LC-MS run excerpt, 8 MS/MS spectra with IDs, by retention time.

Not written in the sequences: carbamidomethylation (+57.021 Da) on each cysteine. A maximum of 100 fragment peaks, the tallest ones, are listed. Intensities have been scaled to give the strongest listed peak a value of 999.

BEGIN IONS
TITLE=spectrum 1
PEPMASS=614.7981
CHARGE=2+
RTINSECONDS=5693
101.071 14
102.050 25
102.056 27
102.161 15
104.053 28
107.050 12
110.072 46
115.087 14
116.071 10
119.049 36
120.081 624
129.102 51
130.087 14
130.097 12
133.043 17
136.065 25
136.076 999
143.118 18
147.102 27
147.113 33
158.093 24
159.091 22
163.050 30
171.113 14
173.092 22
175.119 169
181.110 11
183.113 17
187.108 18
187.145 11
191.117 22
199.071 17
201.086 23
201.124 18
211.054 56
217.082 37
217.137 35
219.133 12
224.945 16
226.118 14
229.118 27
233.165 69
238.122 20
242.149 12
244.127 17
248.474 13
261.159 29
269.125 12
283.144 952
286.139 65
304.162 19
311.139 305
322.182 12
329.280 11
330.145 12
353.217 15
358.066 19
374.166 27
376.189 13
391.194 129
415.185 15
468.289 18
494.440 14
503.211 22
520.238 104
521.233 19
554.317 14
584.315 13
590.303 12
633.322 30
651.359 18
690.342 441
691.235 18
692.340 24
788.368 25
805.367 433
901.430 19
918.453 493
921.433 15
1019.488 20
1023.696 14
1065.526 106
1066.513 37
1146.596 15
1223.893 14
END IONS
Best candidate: YFLDGLESER
Confidence: 99%
Annotation: 175.119 y(1) | 304.162 y(2) | 391.194 y(3) | 520.238 y(4) | 633.322 y(5) | 690.342 y(6) | 805.367 y(7) | 918.453 y(8) | 1065.526 y(9) | 311.139 b(2) | 158.093 y(1)-NH3 | 374.166 y(3)-NH3 | 503.211 y(4)-NH3 | 901.430 y(8)-NH3 | 283.144 a(2) | 143.118 int. GL-CO | 171.113 int. GL | 199.071 int. ES-H2O | 201.124 int. LD-CO | 217.082 int. ES | 229.118 int. LD | 233.165 int. FL-CO | 261.159 int. FL | 286.139 int. LDG | 376.189 int. FLD | 415.185 int. DGLE | 102.056 imm(E) | 120.081 imm(F) | 136.076 imm(Y)

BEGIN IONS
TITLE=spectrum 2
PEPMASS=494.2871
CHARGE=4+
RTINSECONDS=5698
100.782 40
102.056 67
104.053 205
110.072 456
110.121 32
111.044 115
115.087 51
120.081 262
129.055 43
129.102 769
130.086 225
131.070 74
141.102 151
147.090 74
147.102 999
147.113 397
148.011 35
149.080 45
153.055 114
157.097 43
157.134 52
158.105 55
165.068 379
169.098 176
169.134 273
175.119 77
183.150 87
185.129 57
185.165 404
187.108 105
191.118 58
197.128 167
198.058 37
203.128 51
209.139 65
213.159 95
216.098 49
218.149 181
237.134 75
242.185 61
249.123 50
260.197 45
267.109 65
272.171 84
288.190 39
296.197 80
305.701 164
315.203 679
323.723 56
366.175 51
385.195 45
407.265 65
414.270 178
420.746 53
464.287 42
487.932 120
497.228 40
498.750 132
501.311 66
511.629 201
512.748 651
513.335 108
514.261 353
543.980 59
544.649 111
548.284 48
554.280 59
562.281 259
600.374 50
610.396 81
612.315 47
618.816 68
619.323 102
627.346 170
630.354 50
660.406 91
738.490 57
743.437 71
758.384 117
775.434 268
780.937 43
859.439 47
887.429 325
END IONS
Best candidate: IREDLMEHVIKPVVPAK
Confidence: 99%
Annotation: 147.113 y(1) | 218.149 y(2) | 315.203 y(3) | 158.105 y(3) 2+ | 414.270 y(4) | 513.335 y(5) | 610.396 y(6) | 305.701 y(6) 2+ | 738.490 y(7) | 514.261 b(4) | 627.346 b(5) | 758.384 b(6) | 887.429 b(7) | 512.748 b(8) 2+ | 562.281 b(9) 2+ | 618.816 b(10) 2+ | 487.932 b(12) 3+ | 780.937 b(13) 2+ | 129.102 y(1)-H2O | 130.086 y(1)-NH3 | 191.118 b(3)-H2O 2+ | 497.228 b(4)-NH3 | 249.123 b(4)-NH3 2+ | 859.439 a(7) | 141.102 int. PA-CO | 169.098 int. PA | 169.134 int. PV-CO | 185.165 int. VI-CO | 197.128 int. PV | 209.139 int. HV-CO | 213.159 int. VI | 237.134 int. HV | 242.185 int. IK | 267.109 int. EH | 296.197 int. PVV | 366.175 int. EHV | 464.287 int. PVVPA | 102.056 imm(E) | 104.053 imm(M) | 110.072 imm(H) | 619.323 b(10) 2+ M+1

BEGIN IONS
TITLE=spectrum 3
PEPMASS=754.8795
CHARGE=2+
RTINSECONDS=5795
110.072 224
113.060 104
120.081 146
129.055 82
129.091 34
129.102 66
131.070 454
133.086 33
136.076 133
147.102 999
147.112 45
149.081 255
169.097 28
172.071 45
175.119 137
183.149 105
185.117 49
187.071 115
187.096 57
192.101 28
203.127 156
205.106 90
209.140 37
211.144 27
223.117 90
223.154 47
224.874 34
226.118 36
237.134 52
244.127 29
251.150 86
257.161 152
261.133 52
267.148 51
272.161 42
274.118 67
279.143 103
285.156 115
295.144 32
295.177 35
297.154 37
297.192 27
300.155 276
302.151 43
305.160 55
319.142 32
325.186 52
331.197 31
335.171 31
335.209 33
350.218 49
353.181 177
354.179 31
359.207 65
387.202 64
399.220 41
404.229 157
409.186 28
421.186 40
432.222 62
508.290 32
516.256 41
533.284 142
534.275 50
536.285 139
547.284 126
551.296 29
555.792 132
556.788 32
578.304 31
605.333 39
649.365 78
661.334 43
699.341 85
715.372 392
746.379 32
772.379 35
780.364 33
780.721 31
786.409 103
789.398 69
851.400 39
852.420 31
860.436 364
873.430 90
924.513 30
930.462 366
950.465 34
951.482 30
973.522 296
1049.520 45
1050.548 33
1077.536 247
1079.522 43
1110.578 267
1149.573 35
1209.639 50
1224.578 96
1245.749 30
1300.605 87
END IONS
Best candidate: GGGLFFGSAPAPSSTR
Confidence: 99%
Annotation: 175.119 y(1) | 547.284 y(5) | 715.372 y(7) | 786.409 y(8) | 873.430 y(9) | 930.462 y(10) | 1077.536 y(11) | 172.071 b(3) | 285.156 b(4) | 432.222 b(5) | 267.148 b(4)-H2O | 257.161 a(4) | 404.229 a(5) | 353.181 int. PAPS | 120.081 imm(F)
Likely co-fragmented peptide: DALVHLAQQPFGGR, 2+, precursor 754.90. Ions: 187.071 b(2) | 300.155 b(3) | 399.220 b(4) | 533.284 y(5) | 536.285 b(5) | 649.365 b(6) | 789.398 y(7) | 860.436 y(8) | 973.522 y(9) | 1110.578 y(10) | 1209.639 y(11)

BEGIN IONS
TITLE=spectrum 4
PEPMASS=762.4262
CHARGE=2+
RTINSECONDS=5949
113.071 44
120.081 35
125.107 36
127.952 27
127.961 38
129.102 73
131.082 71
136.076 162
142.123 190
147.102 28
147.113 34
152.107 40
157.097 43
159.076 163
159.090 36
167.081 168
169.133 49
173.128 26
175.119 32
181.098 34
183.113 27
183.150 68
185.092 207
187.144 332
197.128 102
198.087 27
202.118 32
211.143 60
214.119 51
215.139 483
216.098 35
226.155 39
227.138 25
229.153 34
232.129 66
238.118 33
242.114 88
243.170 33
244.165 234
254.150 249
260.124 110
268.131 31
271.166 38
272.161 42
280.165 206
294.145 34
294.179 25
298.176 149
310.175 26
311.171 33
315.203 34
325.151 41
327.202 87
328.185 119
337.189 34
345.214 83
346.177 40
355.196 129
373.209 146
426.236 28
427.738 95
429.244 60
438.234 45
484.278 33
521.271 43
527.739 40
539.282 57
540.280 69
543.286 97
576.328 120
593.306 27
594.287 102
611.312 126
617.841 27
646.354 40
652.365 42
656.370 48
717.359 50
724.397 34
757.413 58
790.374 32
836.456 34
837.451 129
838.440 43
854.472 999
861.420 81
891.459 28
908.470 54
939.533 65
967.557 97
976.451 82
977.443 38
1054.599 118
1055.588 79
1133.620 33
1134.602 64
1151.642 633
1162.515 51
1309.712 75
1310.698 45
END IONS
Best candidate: LTGTPSLPTLNNAPK
Confidence: 99%
Annotation: 147.113 y(1) | 244.165 y(2) | 315.203 y(3) | 429.244 y(4) | 543.286 y(5) | 656.370 y(6) | 757.413 y(7) | 854.472 y(8) | 427.738 y(8) 2+ | 967.557 y(9) | 484.278 y(9) 2+ | 1054.599 y(10) | 1151.642 y(11) | 576.328 y(11) 2+ | 1309.712 y(13) | 215.139 b(2) | 272.161 b(3) | 373.209 b(4) | 129.102 y(1)-H2O | 226.155 y(2)-H2O | 227.138 y(2)-NH3 | 298.176 y(3)-NH3 | 836.456 y(8)-H2O | 837.451 y(8)-NH3 | 1133.620 y(11)-H2O | 1134.602 y(11)-NH3 | 617.841 y(12)-H2O 2+ | 646.354 y(13)-H2O 2+ | 197.128 b(2)-H2O | 254.150 b(3)-H2O | 355.196 b(4)-H2O | 539.282 b(6)-H2O | 652.365 b(7)-H2O | 187.144 a(2) | 345.214 a(4) | 131.082 int. TG-CO | 157.097 int. PS-CO | 159.076 int. TG | 167.081 int. PS-H2O | 183.150 int. LP-CO | 185.092 int. PS | 211.143 int. LP | 242.114 int. TGT-H2O | 260.124 int. TGT | 426.236 int. PTLN | 540.280 int. PTLNN | 611.312 int. PTLNNA

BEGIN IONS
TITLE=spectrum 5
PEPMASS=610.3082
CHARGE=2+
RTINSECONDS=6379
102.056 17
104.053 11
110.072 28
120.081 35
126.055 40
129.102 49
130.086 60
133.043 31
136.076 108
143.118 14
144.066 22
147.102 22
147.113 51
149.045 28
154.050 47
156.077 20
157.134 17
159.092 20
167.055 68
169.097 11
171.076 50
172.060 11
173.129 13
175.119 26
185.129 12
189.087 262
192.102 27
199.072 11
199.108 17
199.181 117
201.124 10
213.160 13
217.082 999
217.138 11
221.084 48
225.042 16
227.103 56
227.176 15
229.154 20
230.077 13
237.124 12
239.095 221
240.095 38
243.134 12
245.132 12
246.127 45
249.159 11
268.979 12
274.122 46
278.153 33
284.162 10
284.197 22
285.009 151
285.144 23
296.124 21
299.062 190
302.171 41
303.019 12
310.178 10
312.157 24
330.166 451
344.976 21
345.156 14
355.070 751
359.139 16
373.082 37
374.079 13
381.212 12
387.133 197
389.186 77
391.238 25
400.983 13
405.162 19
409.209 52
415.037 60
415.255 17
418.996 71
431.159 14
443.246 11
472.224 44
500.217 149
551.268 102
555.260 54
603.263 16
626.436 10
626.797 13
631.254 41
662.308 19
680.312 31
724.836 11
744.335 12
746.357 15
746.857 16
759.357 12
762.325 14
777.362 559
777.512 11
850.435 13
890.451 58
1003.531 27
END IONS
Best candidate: SELIPECLMK
Confidence: 99%
Annotation: 147.113 y(1) | 278.153 y(2) | 391.238 y(3) | 551.268 y(4) | 680.312 y(5) | 777.362 y(6) | 389.186 y(6) 2+ | 890.451 y(7) | 1003.531 y(8) | 217.082 b(2) | 330.166 b(3) | 443.246 b(4) | 129.102 y(1)-H2O | 130.086 y(1)-NH3 | 759.357 y(6)-H2O | 199.072 b(2)-H2O | 312.157 b(3)-H2O | 189.087 a(2) | 302.171 a(3) | 415.255 a(4) | 199.108 int. PE-CO | 199.181 int. LI-CO | 217.138 int. LM-CO | 227.103 int. PE | 227.176 int. LI | 243.134 int. EL | 245.132 int. LM | 246.127 int. CL-CO | 274.122 int. CL | 387.133 int. PEC | 405.162 int. CLM | 500.217 int. IPEC | 631.254 int. PECLM | 102.056 imm(E) | 104.053 imm(M) | 133.043 imm(C(cam))

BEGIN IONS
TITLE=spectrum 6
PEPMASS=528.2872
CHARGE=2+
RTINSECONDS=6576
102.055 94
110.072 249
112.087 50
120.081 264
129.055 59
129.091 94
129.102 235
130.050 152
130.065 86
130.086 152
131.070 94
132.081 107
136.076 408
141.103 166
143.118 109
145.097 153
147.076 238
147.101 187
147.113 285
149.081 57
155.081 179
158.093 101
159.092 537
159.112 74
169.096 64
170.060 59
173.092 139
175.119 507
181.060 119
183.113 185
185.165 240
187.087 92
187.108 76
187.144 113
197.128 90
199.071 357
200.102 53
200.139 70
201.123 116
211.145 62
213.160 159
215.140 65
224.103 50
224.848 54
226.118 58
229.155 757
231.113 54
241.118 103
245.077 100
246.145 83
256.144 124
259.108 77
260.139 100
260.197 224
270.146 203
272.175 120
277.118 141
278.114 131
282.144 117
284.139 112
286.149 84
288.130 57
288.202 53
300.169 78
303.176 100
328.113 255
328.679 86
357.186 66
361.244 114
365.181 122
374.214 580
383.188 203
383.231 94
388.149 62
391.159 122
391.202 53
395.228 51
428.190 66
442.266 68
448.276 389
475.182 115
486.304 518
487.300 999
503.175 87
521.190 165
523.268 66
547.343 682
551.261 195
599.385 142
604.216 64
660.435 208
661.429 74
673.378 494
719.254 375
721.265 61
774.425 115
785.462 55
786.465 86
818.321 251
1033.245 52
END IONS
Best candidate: (-17.03)-QVATWLAQR
Confidence: 99%
Annotation: 175.119 y(1) | 303.176 y(2) | 374.214 y(3) | 487.300 y(4) | 673.378 y(5) | 774.425 y(6) | 282.144 b(3) | 383.188 b(4) | 158.093 y(1)-NH3 | 286.149 y(2)-NH3 | 357.186 y(3)-NH3 | 328.679 y(5)-NH3 2+ | 365.181 b(4)-H2O | 551.261 b(5)-H2O | 183.113 a(2) | 112.087 imm(R-NH3) | 159.092 imm(W)

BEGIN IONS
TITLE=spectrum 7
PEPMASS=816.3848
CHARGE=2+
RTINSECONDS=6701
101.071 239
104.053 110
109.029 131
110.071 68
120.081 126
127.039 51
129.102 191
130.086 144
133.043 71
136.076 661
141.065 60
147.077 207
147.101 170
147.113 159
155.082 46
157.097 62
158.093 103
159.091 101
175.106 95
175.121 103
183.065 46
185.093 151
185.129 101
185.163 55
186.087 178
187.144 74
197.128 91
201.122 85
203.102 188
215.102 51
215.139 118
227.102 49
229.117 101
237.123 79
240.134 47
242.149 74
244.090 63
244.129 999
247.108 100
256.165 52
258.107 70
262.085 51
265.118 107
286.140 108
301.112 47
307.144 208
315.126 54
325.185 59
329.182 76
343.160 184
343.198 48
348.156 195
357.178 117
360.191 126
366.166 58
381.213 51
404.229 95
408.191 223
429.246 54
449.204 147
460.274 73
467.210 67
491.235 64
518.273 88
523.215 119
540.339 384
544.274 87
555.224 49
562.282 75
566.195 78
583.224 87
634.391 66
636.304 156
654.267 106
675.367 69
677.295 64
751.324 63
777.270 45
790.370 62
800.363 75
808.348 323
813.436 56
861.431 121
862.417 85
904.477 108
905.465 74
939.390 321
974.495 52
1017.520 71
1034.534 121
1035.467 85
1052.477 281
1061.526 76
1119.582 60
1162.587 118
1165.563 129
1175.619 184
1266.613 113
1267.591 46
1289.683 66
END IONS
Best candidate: TTYTLLMGDLDTCK
Confidence: 99%
Annotation: 147.113 y(1) | 307.144 y(2) | 408.191 y(3) | 523.215 y(4) | 636.304 y(5) | 751.324 y(6) | 808.348 y(7) | 939.390 y(8) | 1052.477 y(9) | 1165.563 y(10) | 1266.613 y(11) | 203.102 b(2) | 366.166 b(3) | 467.210 b(4) | 129.102 y(1)-H2O | 130.086 y(1)-NH3 | 185.093 b(2)-H2O | 348.156 b(3)-H2O | 449.204 b(4)-H2O | 562.282 b(5)-H2O | 675.367 b(6)-H2O | 175.106 a(2) | 286.140 int. GDL | 104.053 imm(M) | 133.043 imm(C(cam)) | 136.076 imm(Y)

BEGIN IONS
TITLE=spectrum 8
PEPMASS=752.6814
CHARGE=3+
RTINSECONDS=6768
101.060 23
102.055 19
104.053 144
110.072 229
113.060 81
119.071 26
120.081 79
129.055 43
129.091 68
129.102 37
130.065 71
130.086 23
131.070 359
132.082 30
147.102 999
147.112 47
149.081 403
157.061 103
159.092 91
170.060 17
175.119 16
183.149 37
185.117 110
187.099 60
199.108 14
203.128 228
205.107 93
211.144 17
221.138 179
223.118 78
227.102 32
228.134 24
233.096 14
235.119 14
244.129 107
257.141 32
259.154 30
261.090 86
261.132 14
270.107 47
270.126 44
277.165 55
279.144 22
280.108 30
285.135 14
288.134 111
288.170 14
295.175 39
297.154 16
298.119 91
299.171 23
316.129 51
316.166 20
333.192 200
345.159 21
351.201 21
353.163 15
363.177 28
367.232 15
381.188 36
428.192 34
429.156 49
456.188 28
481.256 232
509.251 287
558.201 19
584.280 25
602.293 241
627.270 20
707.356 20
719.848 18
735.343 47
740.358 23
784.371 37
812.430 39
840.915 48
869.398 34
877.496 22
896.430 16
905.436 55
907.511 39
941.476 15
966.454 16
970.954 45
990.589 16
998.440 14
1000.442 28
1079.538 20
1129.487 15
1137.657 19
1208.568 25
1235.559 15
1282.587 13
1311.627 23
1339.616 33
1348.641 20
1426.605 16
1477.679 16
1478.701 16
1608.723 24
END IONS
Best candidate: EWMELERPEDEPLPGDWK
Confidence: 99%
Annotation: 147.112 y(1) | 333.192 y(2) | 602.293 y(5) | 812.430 y(7) | 941.476 y(8) | 1282.587 y(11) | 719.848 y(12) 2+ | 784.371 y(13) 2+ | 840.915 y(14) 2+ | 905.436 y(15) 2+ | 970.954 y(16) 2+ | 316.129 b(2) | 129.102 y(1)-H2O | 130.086 y(1)-NH3 | 316.166 y(2)-NH3 | 584.280 y(5)-H2O | 896.430 y(15)-H2O 2+ | 298.119 b(2)-H2O | 429.156 b(3)-H2O | 558.201 b(4)-H2O | 1426.605 b(11)-H2O | 102.055 a(1) | 288.134 a(2) | 270.107 int. PGD | 456.188 int. PGDW | 104.053 imm(M) | 159.092 imm(W)

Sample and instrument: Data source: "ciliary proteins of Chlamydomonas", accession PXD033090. Sample species: Chlamydomonas reinhardtii. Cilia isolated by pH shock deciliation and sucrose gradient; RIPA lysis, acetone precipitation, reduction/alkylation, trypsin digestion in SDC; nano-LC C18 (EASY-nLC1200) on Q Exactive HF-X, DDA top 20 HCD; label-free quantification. Conditions of this sample: strain: 21gr (CC-1690, mt+); genotype: wild type; material: cilia. The protease here was trypsin. Precursor fragmentation: HCD.